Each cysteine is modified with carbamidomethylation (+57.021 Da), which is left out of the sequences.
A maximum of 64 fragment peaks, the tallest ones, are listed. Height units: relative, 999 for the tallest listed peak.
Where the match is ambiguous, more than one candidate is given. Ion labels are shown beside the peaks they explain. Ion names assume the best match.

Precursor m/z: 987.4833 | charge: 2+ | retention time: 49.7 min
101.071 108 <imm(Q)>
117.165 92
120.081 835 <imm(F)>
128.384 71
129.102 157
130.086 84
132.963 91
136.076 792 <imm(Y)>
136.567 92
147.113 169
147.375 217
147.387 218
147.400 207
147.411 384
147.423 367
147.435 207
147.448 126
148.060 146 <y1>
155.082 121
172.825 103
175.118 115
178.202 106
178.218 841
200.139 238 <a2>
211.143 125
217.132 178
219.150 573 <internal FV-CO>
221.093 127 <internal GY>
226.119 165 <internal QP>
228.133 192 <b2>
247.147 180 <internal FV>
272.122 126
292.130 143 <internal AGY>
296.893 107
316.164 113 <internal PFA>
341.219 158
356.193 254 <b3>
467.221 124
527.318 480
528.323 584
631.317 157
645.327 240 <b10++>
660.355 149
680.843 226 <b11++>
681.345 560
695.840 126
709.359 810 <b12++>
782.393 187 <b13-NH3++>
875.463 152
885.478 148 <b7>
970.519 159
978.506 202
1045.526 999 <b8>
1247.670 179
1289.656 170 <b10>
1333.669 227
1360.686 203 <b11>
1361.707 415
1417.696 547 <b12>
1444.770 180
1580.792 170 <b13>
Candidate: NLQPRIYCPFAGYFVE (99%)
Modified residues: only the fixed ones
Molecular formula: C93H132N22O24S
Monoisotopic mass: 1972.9506 Da
Precursor mass error: +0.8 ppm
Intensity explained: 48%
Backbone bonds with an ion: 9 of 15
Termini: one end was not made by the enzyme
Residues the ladder does not order: N1-L2, P4-Y7, P9-F10, F14-V15

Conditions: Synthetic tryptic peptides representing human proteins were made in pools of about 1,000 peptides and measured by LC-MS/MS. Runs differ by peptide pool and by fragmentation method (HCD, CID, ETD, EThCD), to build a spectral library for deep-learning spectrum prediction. Note that the data were acquired on Orbitrap Fusion ETD with HCD fragmentation. Source: synthetic peptides.